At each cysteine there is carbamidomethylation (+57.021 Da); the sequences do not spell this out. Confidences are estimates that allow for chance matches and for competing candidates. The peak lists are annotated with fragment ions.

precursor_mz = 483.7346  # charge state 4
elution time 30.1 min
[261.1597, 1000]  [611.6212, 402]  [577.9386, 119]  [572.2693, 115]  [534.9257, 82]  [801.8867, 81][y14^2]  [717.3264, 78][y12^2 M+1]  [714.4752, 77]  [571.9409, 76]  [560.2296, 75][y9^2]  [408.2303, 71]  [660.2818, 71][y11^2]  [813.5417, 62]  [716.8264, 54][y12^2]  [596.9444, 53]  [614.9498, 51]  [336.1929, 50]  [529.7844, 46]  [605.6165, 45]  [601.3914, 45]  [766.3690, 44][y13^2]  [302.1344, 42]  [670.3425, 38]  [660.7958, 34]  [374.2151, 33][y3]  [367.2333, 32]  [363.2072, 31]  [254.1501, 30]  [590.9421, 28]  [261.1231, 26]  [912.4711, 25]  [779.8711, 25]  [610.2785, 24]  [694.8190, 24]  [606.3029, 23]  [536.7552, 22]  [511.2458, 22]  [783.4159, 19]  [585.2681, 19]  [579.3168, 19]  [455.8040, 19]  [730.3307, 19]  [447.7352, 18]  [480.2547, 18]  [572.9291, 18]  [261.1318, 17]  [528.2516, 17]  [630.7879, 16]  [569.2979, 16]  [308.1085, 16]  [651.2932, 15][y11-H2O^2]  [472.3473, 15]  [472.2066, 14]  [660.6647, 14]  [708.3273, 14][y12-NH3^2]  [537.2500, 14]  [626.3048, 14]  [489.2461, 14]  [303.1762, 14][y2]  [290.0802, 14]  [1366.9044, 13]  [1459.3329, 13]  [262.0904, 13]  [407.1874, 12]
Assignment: VTEAVITVPAYFNDAQR, carrying a calcium ion in place of two protons (+37.947 Da) at an undetermined site, 0.40
Precursor neutral mass: 1930.909 Da

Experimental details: The origin of the sample is Myxococcus xanthus DK 1622. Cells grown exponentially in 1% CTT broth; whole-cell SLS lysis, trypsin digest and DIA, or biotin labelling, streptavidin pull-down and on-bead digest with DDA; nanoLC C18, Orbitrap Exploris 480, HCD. Experimental condition: strain: DK1622 background; material: cells. Proteolysis: trypsin. Setup: Orbitrap Exploris 480, HCD.